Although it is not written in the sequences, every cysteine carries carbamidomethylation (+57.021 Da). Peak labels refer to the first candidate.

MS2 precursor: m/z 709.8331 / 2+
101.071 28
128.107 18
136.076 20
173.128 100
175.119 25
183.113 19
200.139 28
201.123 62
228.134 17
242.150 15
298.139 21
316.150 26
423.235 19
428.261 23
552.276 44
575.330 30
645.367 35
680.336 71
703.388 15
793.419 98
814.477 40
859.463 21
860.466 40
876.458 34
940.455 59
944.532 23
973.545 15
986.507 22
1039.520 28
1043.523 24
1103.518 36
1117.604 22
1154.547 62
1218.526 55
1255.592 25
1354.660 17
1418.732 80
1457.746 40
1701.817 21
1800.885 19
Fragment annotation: 101.071 [Imm-Q], 136.076 [Imm-Y], 173.128 [a2+], 175.119 [y1+], 183.113 [b2-H2O+], 201.123 [b2+], 242.150 [internal LQ], 298.139 [b3-H2O+], 316.150 [b3+], 423.235 [y3+], 552.276 [y4+], 680.336 [y5+], 793.419 [y6+], 876.458 [y7-CH4SO+], 940.455 [y7+], 1039.520 [y8-CH4SO+], 1103.518 [y8+], 1154.547 [y9-CH4SO+], 1255.592 [y10-CH4SO+]
Rank 1: VTDYM[Oxidation]LQETFR, very strong
Chemical formula: C62H95N15O21S; Calculated mass: 1417.6548 Da; Explained intensity: 57%; Cleavages seen: 8 of 10; Observed mass: 1417.652 Da; Order taken from the database: V1-T2, T9-F10

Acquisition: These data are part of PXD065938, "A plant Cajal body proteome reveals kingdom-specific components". Biological source: Nicotiana benthamiana. Sample conditions: material: leaf nuclear fractions and isolated Cajal bodies; extract: fluorescence-activated sorted nuclei and particles, crosslink reversed; method: label-free, Orbitrap Exploris 480, top20 HCD; pooled peak list. The protease here was trypsin. Peaks come from MaxQuant's processed lists, in which most multiply charged fragments are given as 1+.